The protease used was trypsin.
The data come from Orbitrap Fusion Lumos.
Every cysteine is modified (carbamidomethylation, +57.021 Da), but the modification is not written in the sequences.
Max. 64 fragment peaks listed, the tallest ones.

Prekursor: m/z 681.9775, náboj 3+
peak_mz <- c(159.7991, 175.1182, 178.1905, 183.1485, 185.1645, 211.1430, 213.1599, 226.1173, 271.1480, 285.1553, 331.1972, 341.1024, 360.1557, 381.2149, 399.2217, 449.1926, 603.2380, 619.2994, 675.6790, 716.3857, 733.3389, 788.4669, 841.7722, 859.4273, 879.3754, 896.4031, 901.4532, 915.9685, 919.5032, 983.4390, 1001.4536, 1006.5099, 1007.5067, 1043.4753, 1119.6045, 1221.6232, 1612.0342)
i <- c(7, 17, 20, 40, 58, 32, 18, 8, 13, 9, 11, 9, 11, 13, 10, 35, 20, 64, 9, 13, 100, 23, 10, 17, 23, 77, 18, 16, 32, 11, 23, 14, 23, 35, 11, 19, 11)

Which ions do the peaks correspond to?
175.12 y1, 183.15 a2, 211.14 b2, 271.15 y2-18, 285.16 int. NGL, 360.16 int. PFD, 381.21 b4-18, 399.22 b4, 449.19 y3, 603.24 int. PFDNE, 619.30 y5, 733.34 y6, 879.38 y7-17, 896.40 y7, 983.44 b9-18, 1001.45 b9, 1043.48 y8

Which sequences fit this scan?
PLSTPFDNEFYNGLCNR, probability 99%